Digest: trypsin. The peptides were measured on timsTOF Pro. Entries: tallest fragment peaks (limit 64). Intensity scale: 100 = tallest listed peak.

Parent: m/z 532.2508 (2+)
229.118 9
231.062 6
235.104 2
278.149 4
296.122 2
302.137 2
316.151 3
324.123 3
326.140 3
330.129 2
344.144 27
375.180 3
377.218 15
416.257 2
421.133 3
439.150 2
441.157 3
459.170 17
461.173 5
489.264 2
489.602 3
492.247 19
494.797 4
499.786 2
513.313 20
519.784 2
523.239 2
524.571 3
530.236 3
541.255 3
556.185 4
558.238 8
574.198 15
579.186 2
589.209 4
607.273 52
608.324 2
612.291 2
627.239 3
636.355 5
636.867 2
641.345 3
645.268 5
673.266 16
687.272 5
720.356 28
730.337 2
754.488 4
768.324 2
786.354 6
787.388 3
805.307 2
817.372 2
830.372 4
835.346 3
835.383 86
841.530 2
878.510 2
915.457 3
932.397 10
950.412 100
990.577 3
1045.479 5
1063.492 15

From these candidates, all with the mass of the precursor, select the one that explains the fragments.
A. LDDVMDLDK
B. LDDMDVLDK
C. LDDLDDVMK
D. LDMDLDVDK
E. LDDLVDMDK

C (LDDLDDVMK). Count of matched b and y ions: 5 for A, 5 for B, 11 for C, 3 for D and 6 for E.

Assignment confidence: 99%
Identified fragments:
- 229.118: b2
- 231.062: DD internal
- 278.149: y2
- 316.151: a3
- 330.129: DDV internal
- 344.144: b3
- 377.218: y3
- 459.170: DDLD internal
- 492.247: y4
- 523.239: parent-H2O++
- 607.273: y5
- 687.272: b6
- 720.356: y6
- 786.354: b7
- 817.372: y7-H2O
- 835.383: y7
- 932.397: y8-H2O
- 950.412: y8
- 1063.492: parent